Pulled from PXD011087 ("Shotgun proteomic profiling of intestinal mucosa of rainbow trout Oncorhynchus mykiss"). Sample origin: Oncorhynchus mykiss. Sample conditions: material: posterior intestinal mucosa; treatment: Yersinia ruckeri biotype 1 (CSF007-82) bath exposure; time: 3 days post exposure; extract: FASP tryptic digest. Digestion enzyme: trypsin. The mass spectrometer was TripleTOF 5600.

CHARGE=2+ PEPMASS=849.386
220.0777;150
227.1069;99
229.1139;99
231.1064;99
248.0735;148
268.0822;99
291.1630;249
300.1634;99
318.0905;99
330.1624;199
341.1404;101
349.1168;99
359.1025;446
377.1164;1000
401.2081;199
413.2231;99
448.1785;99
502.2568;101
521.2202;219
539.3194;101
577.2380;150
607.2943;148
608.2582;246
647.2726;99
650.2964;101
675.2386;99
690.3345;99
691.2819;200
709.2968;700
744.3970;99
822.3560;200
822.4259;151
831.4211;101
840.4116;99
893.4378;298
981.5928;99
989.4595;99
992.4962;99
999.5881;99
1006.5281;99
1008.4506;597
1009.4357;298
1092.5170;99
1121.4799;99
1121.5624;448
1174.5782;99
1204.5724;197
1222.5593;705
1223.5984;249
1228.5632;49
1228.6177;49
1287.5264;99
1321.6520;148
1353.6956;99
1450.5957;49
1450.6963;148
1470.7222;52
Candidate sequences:
* C(+57.02)SEVTLDAITSDDSGK (confidence 99%)
PTMs: carbamidomethylation on C1; Monoisotopic mass: 1696.7462 Da; Matched intensity: 55%; Bonds covered: 10 of 15; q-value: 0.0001; Protein match: Hemopexin (hpxb, A0A8C7SZC7); Neutral mass: 1696.757 Da
Annotated peaks: 220.0777 a2, 248.0735 b2, 291.1630 y3, 349.1168 a3, 359.1025 b3-H2O, 377.1164 b3, 521.2202 y5, 577.2380 b5, 608.2582 y6, 691.2819 y7-H2O, 709.2968 y7, 893.4378 y9, 989.4595 b9, 1008.4506 y10, 1204.5724 y12-H2O, 1222.5593 y12, 1321.6520 y13, 1450.6963 y14